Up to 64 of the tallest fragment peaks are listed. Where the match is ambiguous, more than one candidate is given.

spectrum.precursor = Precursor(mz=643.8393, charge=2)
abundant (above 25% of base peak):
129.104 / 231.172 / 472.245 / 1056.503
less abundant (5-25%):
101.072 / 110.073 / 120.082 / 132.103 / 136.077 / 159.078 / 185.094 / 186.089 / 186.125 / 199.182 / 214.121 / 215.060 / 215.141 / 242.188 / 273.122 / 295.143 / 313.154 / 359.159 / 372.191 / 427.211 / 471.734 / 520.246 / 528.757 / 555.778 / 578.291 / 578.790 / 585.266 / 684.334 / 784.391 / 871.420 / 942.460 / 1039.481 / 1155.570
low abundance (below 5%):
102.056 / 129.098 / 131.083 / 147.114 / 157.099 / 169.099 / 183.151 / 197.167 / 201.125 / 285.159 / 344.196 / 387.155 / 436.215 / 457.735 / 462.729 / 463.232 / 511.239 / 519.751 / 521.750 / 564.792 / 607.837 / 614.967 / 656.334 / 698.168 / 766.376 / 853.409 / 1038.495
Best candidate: LKDDPSQSANVL 99%
Mods: none
Chemical formula: C54H91N15O21
Monoisotopic mass: 1285.6514 Da
Mass error: +9.8 ppm
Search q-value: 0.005
Peak annotations: y1 +L = 132.103; y2 +V = 231.172; b2 +LK = 242.188; b4 +DD = 472.245; b6 +PS = 656.334; b7 +Q = 784.391; b8 +S = 871.420; b8^2 = 436.215; b9 +A = 942.460; b9^2 = 471.734; b10 +N = 1056.503; b10^2 = 528.757; b11 +V = 1155.570; b11^2 = 578.291; b7-H2O = 766.376; b8-H2O = 853.409; b8-H2O^2 = 427.211; b9-H2O^2 = 462.729; b10-H2O = 1038.495; b10-NH3 = 1039.481; b10-H2O^2 = 519.751; b10-NH3^2 = 520.246; internal-SA-CO = 131.083; internal-PS-CO = 157.099; internal-SA = 159.078; internal-PS = 185.094; internal-AN = 186.089; internal-NV-CO = 186.125; internal-NV = 214.121; internal-SAN = 273.122; internal-ANV = 285.159; internal-PSQ-H2O = 295.143; internal-PSQ = 313.154; internal-KDD = 359.159; internal-SANV = 372.191; internal-PSQSAN = 585.266; imm(Q) = 101.072; b9-H2O^2 M+1 = 463.232; b11^2 M+1 = 578.790

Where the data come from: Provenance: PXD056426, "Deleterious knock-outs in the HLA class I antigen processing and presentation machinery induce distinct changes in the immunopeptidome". Organism: Homo sapiens. Sample conditions: strain: HAP1; material: cultured cells; extract: HLA class I immunopeptides (W6/32 immunoprecipitation). Digestion protocol: none (no protease). The instrument was Q Exactive HF, and the fragmentation method was HCD.